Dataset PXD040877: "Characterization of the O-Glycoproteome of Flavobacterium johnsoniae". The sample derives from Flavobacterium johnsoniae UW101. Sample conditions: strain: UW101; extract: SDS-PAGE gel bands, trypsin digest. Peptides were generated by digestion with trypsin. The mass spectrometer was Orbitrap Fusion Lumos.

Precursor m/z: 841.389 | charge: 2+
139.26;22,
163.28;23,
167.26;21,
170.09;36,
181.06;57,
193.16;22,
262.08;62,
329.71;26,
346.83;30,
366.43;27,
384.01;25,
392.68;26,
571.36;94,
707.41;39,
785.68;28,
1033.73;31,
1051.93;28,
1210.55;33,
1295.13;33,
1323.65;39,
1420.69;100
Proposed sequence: NM(ox)PLEGDSN(deam)FDGLKK
Assignment confidence: more likely than not, 75%
Observed mass: 1680.763 Da
Annotated peaks:
707.41,y6
1210.55,y11
1323.65,y12
1420.69,y13
262.08,b2